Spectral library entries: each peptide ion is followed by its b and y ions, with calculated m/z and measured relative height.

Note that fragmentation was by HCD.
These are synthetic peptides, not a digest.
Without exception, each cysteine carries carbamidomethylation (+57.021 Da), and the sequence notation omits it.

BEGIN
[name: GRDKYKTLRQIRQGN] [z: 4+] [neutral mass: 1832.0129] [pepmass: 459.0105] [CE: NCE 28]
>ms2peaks
> (133.06, 9) = y(1)
> (190.08, 1) = y(2)
> (214.13, 3) = b(2)
> (229.13, 2) = b(4)++
> (310.66, 14) = b(5)++
> (329.16, 40) = b(3)
> (373.55, 9) = b(9)+++
> (374.71, 42) = b(6)++
> (405.24, 10) = y(10)+++
> (416.24, 4) = b(10)+++
> (425.23, 4) = b(7)++
> (436.25, 2) = y(7)++
> (453.93, 11) = b(11)+++
> (457.25, 32) = b(4)
> (474.24, 2) = y(4)
> (492.79, 14) = y(8)++
> (502.30, 47) = y(12)+++
> (505.97, 5) = b(12)+++
> (540.64, 3) = y(13)+++
> (543.31, 100) = y(9)++
> (567.66, 4) = b(14)+++
> (587.33, 1) = y(5)
> (607.36, 52) = y(10)++
> (620.32, 10) = b(5)
> (688.89, 15) = y(11)++
> (715.38, 3) = y(6)
END

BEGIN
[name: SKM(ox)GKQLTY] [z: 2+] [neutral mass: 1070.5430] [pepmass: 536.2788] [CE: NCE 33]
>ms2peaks
> (182.08, 86) = y(1)
> (216.13, 89) = b(2)
> (283.13, 100) = y(2)
> (338.68, 7) = b(6)++
> (363.17, 12) = b(3)
> (395.22, 15) = b(7)++
> (445.74, 45) = b(8)++
> (492.76, 17) = y(8)++
> (524.27, 8) = y(4)
> (548.29, 6) = b(5)
> (676.34, 18) = b(6)
> (709.39, 35) = y(6)
> (789.43, 33) = b(7)
> (856.42, 62) = y(7)
> (890.48, 13) = b(8)
END

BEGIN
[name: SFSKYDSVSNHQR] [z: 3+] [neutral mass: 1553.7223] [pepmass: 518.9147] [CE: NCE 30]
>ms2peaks
> (175.12, 16) = y(1)
> (220.62, 11) = y(3)++
> (235.11, 34) = b(2)
> (277.64, 5) = y(4)++
> (303.18, 22) = y(2)
> (321.16, 28) = y(5)++
> (322.14, 6) = b(3)
> (370.69, 4) = y(6)++
> (414.21, 20) = y(7)++
> (440.24, 19) = y(3)
> (450.23, 2) = b(4)
> (471.72, 15) = y(8)++
> (501.23, 10) = b(9)++
> (553.25, 51) = y(9)++
> (554.28, 27) = y(4)
> (613.30, 6) = b(5)
> (617.30, 26) = y(10)++
> (641.31, 74) = y(5)
> (660.82, 100) = y(11)++
> (728.33, 10) = b(6)
> (734.35, 6) = y(12)++
> (740.38, 8) = y(6)
> (815.36, 24) = b(7)
> (827.41, 14) = y(7)
> (914.43, 5) = b(8)
> (942.44, 12) = y(8)
> (1105.50, 18) = y(9)
> (1115.50, 2) = b(10)
END

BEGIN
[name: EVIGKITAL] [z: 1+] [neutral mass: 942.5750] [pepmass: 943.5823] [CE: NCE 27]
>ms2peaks
> (229.12, 12) = b(2)
> (342.20, 10) = b(3)
> (527.32, 25) = b(5)
> (545.37, 14) = y(5)
> (640.40, 100) = b(6)
> (741.45, 33) = b(7)
> (812.49, 42) = b(8)
END

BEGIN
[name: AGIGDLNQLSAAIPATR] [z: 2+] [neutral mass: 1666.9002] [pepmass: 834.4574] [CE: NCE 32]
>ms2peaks
> (175.12, 9) = y(1)
> (242.15, 5) = b(3)
> (276.17, 2) = y(2)
> (299.17, 2) = b(4)
> (347.20, 3) = y(3)
> (414.20, 11) = b(5)
> (444.26, 100) = y(4)
> (527.28, 5) = b(6)
> (557.34, 14) = y(5)
> (628.38, 17) = y(6)
> (641.33, 6) = b(7)
> (699.41, 18) = y(7)
> (769.38, 7) = b(8)
> (786.45, 57) = y(8)
> (882.47, 4) = b(9)
> (899.53, 37) = y(9)
> (1027.59, 21) = y(10)
> (1141.63, 30) = y(11)
> (1254.72, 8) = y(12)
> (1369.74, 5) = y(13)
> (1426.76, 7) = y(14)
END

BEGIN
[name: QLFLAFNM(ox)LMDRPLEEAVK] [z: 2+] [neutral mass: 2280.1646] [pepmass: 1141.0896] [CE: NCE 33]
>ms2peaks
> (147.11, 28) = y(1)
> (242.15, 80) = b(2)
> (246.18, 21) = y(2)
> (317.22, 22) = y(3)
> (389.22, 100) = b(3)
> (446.26, 17) = y(4)
> (502.30, 18) = b(4)
> (573.34, 19) = b(5)
> (575.30, 5) = y(5)
> (720.41, 4) = b(6)
> (785.44, 14) = y(7)
> (890.44, 3) = y(15)++
> (941.54, 39) = y(8)
> (946.98, 8) = y(16)++
> (1020.52, 5) = y(17)++
> (1056.57, 13) = y(9)
> (1077.06, 4) = y(18)++
> (1561.77, 5) = y(13)
> (1708.84, 8) = y(14)
END

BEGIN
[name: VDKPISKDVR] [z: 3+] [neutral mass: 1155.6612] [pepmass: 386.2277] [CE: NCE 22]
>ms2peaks
> (175.12, 1) = y(1)
> (195.11, 1) = y(3)++
> (215.10, 9) = b(2)
> (259.16, 2) = y(4)++
> (274.19, 8) = y(2)
> (302.67, 3) = y(5)++
> (320.69, 1) = b(6)++
> (359.22, 1) = y(6)++
> (384.73, 1) = b(7)++
> (389.21, 12) = y(3)
> (407.74, 32) = y(7)++
> (442.25, 3) = b(8)++
> (471.79, 47) = y(8)++
> (517.31, 3) = y(4)
> (529.30, 100) = y(9)++
> (553.33, 1) = b(5)
> (604.34, 6) = y(5)
> (640.37, 1) = b(6)
> (717.43, 2) = y(6)
> (814.48, 13) = y(7)
END